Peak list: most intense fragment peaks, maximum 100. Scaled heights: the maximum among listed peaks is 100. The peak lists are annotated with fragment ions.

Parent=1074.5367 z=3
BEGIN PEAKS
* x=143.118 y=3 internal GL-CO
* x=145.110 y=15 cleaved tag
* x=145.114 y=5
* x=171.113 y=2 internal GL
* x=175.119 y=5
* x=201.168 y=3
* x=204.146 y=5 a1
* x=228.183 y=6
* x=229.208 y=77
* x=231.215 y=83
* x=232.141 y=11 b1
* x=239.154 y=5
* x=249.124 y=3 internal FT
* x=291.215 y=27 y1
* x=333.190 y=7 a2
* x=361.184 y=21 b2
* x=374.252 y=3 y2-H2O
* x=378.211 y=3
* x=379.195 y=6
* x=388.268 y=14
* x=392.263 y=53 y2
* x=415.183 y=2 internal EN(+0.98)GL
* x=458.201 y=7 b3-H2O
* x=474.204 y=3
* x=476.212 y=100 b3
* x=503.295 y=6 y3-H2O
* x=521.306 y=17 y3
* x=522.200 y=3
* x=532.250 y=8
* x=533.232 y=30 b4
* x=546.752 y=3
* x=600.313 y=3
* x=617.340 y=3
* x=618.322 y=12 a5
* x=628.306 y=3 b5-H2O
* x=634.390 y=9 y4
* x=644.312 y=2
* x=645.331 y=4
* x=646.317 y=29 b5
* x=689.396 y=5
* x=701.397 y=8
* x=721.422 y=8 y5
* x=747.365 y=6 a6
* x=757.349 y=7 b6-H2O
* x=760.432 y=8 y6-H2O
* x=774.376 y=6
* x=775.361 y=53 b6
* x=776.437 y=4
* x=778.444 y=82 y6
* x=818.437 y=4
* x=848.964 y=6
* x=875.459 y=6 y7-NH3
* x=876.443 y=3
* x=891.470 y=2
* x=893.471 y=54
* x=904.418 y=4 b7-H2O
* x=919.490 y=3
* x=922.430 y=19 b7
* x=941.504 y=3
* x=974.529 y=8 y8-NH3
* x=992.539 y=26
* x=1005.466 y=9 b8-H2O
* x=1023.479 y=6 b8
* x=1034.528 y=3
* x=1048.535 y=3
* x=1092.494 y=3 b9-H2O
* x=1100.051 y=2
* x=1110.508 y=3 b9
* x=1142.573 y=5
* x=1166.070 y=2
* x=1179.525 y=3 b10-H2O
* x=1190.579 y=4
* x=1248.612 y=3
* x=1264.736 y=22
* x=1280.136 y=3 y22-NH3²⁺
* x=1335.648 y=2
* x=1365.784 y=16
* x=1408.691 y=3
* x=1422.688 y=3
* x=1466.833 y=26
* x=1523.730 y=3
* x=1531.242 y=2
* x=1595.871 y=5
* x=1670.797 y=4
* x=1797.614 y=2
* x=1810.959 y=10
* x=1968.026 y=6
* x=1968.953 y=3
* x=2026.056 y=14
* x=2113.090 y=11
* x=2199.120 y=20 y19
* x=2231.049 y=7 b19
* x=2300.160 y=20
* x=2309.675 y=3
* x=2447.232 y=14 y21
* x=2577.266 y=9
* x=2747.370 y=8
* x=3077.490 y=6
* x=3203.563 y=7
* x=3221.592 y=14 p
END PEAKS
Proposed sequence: (+144.10)-SEN(+0.98)GLEFTSSGSANTETTK(+144.10)VNGSLETK(+144.10) (0.65) or (+144.10)-SENGLEFTSSGSANTETTK(+144.10)VN(+0.98)GSLETK(+144.10) (0.35)
The site of the modification is ambiguous.
Source protein: Non-selective voltage-gated ion channel VDAC1 (Vdac1, Q60932) | Species: Mus musculus | Observed mass: 3220.588 Da

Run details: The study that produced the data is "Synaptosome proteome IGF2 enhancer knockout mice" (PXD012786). Organism of origin: Mus musculus. Striatal synaptosomes isolated by sucrose gradient, run briefly into SDS-PAGE, in-gel trypsin digestion, iTRAQ 4-plex labelling, high-pH reverse-phase fractionation (8 fractions), nano-LC-MS/MS on Q Exactive HF-X, data-dependent acquisition. The proteins underwent trypsin digestion.